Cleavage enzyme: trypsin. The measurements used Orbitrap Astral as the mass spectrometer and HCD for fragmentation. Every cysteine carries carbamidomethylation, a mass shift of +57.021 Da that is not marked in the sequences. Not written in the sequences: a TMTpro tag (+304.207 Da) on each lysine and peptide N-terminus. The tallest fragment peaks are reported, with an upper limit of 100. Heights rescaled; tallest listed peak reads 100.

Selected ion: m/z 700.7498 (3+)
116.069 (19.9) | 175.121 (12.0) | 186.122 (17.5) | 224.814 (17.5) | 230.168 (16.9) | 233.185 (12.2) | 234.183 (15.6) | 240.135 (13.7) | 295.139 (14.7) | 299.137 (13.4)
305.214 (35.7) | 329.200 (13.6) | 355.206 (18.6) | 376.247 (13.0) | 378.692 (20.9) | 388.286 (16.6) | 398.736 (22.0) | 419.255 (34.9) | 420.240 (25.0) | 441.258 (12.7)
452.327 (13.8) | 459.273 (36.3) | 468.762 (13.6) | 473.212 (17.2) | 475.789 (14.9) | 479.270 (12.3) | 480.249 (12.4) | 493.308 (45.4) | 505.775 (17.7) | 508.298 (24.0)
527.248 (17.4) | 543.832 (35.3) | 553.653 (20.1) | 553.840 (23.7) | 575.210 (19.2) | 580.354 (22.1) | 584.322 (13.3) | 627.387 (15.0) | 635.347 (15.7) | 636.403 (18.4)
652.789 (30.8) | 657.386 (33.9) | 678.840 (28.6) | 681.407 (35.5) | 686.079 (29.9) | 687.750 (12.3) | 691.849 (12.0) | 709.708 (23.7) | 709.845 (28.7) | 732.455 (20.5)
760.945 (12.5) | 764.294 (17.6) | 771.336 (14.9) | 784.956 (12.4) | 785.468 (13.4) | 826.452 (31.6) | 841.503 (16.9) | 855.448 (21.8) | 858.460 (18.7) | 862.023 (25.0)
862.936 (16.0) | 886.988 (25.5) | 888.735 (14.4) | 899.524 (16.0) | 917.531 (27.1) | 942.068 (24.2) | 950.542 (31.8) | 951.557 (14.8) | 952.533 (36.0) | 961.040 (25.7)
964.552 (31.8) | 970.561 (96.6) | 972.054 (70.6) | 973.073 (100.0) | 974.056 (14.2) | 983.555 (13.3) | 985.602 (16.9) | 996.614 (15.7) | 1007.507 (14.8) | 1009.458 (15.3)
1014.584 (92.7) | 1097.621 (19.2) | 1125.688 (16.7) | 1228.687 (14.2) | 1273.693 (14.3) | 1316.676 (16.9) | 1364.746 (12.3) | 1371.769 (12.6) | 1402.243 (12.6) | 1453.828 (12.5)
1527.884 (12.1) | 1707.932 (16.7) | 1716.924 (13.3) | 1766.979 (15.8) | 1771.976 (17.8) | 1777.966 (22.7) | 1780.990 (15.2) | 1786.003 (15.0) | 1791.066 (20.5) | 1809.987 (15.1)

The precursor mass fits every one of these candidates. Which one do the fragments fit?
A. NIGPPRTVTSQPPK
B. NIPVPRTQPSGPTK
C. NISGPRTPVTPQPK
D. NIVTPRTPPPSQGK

D. In terms of matched b and y ions, the counts are 3 for A, 3 for B, 3 for C and 11 for D.

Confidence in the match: high
Fragment annotation: 636.403 (y(3)) | 917.531 (y(6)) | 459.273 (y(6)²⁺) | 1014.584 (y(7)) | 784.956 (y(12)²⁺) | 841.503 (y(13)²⁺) | 419.255 (b(1)) | 732.455 (b(4)) | 985.602 (b(6)) | 493.308 (b(6)²⁺) | 543.832 (b(7)²⁺) | 899.524 (y(6)-H2O) | 1097.621 (y(8)-H2O) | 305.214 (whole tag)